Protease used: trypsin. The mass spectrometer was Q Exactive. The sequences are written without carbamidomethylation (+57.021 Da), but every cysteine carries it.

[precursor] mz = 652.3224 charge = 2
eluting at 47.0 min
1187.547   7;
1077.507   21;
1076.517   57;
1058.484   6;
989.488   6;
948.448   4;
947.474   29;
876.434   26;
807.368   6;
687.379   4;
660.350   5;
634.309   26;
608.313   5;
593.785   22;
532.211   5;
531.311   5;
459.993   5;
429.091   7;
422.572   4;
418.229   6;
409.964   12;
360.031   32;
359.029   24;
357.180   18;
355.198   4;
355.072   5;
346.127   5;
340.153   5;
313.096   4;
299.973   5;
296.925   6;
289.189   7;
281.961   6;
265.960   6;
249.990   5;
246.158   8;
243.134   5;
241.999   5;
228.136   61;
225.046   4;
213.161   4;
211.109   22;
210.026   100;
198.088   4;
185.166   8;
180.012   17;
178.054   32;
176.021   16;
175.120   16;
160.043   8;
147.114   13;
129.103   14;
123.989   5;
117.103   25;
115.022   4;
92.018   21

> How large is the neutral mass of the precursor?
The calculation (m/z − 1.00728) × 2 returns 1302.630 Da.

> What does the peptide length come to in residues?
The peptide is 12 residues long.

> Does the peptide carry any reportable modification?
No reportable modification.

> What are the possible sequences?
VQEASEELEAAK
Match confidence: 0.99

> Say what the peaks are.
129.103 y1-H2O; 147.114 y1; 211.109 b2-NH3; 228.136 b2; 289.189 y3; 340.153 b3-NH3; 346.127 int(SEE); 357.180 b3; 418.229 y4; 531.311 y5; 593.785 y11-H2O 2+; 876.434 y8; 947.474 y9; 1076.517 y10; 1187.547 y11-NH3

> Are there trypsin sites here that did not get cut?
Missed sites: 0.

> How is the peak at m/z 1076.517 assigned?
m/z 1076.517 is assigned as y10, that is, the last 10 residues (EASEELEAAK), charge 1+.